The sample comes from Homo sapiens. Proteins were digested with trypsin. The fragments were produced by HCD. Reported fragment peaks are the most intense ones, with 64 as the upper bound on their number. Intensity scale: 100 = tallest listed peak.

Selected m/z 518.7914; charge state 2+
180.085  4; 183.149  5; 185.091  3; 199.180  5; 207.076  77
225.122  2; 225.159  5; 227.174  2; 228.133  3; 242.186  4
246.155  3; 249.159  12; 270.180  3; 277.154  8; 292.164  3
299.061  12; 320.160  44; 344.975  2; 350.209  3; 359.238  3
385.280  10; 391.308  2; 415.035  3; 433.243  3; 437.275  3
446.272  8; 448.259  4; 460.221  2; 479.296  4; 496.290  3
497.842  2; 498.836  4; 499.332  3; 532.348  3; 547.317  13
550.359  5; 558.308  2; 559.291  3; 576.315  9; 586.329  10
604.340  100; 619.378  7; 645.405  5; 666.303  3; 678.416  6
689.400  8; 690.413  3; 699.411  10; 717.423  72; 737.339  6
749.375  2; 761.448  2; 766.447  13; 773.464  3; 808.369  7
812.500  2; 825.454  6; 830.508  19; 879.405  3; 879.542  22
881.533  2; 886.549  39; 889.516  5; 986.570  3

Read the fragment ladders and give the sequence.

Precursor record: m/z 518.7914 | charge 2+ | neutral mass 1035.568 Da.

y ladder from the C-terminus, baseline water + proton = 19.018:
y2 246.155: +227.137 = a gap, perhaps A + R, or L/I + N, or Q + V
y3 359.238: +113.083 = L/I
y4 446.272: +87.034 = S
y5 547.317: +101.045 = T
y6 604.340: +57.023 = G
y7 717.423: +113.083 = L/I
y8 830.508: +113.085 = L/I
Between the last y ion and the whole peptide (MH+): 206.07 = Y with the terminal +43.01

Reading the b ions from the N-terminus, with a proton (1.007) as the start:
b1 207.076: +206.069 = Y with the terminal +43.01
b2 320.160: +113.084 = L/I
b3 433.243: +113.083 = L/I

These singly charged ions give only part of the sequence: (carb)-YLLGTSL<227.137>. L is written for L/I.

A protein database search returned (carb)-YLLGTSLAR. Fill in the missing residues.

Gap 227.137 -> AR (227.138)
Peptide mass: 1035.571 Da (calculated).

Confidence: 0.99
Ions assigned:
m/z 604.340: y6
m/z 207.076: b1
m/z 717.423: y7
m/z 320.160: b2
m/z 830.508: y8
m/z 547.317: y5
m/z 699.411: y7-H2O
m/z 586.329: y6-H2O
m/z 446.272: y4
m/z 199.180: int LL-CO
m/z 433.243: b3
m/z 246.155: y2
m/z 359.238: y3
m/z 350.209: y7-H2O^2+
m/z 292.164: a2
m/z 227.174: int LL
m/z 812.500: y8-H2O